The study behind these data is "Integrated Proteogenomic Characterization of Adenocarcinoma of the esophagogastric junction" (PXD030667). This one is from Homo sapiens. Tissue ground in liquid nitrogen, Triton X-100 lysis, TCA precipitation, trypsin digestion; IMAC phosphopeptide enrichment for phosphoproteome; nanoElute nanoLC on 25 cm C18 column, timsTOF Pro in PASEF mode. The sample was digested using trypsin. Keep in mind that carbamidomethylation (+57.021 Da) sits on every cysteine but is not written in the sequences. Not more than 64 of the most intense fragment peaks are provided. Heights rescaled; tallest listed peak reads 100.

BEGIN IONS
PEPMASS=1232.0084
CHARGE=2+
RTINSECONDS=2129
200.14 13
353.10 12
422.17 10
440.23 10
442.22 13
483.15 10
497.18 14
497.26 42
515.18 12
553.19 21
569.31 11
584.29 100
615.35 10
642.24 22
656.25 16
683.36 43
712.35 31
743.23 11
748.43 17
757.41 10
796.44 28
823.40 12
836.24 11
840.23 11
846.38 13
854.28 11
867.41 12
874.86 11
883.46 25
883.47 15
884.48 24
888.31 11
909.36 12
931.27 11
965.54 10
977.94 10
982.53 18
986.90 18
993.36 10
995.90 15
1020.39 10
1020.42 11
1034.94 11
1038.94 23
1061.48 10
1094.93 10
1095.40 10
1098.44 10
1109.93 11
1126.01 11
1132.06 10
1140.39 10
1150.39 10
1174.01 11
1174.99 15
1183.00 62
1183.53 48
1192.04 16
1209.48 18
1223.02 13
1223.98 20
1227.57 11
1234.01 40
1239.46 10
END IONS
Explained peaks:
440.23 y3
497.26 y4
553.19 b6-H2O
584.29 y5
642.24 b7
683.36 y6
712.35 y13-H3PO4 2+
796.44 y7
883.47 y8
982.53 y9
1061.48 y20 2+
1140.39 b12-H3PO4
1183.00 precursor-H3PO4 2+
1223.02 precursor-H2O 2+
Top candidate: (-17.03)-QDDATGAGQDS(+79.97)ENEVSLVSGHQR
How sure: 98%
Mods: cyclisation to pyroglutamate on the N-terminus and phosphorylation on S11
Chemical formula: C94H148N31O45P
Precursor error: +1.6 ppm
Share of listed intensity explained: 38%
Bonds covered: 9 of 22
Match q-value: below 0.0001
Organism: Homo sapiens
Measured neutral mass: 2462.002 Da